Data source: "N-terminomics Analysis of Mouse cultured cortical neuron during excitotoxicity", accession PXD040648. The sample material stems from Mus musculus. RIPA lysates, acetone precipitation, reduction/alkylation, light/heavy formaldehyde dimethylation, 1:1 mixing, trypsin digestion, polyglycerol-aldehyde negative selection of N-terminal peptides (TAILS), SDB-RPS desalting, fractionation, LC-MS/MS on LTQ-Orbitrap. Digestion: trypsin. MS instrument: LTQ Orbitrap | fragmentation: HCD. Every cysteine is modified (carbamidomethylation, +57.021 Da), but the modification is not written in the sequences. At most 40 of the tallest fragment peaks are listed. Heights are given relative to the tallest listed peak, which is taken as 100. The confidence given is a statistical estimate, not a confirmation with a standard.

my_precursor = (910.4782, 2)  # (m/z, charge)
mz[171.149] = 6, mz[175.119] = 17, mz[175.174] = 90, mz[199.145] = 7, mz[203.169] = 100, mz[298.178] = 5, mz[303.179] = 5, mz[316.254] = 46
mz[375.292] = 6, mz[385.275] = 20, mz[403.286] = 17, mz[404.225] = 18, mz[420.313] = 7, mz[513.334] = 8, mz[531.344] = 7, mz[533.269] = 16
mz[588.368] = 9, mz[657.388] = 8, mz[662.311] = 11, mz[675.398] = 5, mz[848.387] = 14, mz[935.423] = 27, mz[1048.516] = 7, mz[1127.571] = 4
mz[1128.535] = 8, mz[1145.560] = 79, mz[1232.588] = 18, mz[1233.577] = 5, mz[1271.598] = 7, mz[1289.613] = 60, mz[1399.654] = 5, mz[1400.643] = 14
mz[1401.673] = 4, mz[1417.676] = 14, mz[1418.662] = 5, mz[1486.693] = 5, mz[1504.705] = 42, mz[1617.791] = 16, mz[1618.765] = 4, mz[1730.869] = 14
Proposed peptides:
* [Dimethyl:2H(4)]-GLLSQGSPLSWEETQR | very likely
Modifications: a deuterated dimethyl label on the N-terminus
Calculated mass: 1818.9414 Da
Precursor error: +0.3 ppm
Matched intensity: 94%
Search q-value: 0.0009
Stretches of unproven order: none
Assignments: 175.119 [y1], 303.179 [y2], 404.225 [y3], 533.269 [y4], 662.311 [y5], 848.387 [y6], 935.423 [y7], 1048.516 [y8], 1145.560 [y9], 1232.588 [y10], 1289.613 [y11], 1417.676 [y12], 1504.705 [y13], 1617.791 [y14], 1730.869 [y15], 203.169 [b2], 316.254 [b3], 403.286 [b4], 531.344 [b5], 588.368 [b6], 675.398 [b7], 1128.535 [y9-NH3], 1271.598 [y11-H2O], 1399.654 [y12-H2O], 1400.643 [y12-NH3], 1486.693 [y13-H2O], 385.275 [b4-H2O], 513.334 [b5-H2O], 657.388 [b7-H2O], 175.174 [a2], 375.292 [a4], 298.178 [int. SPL]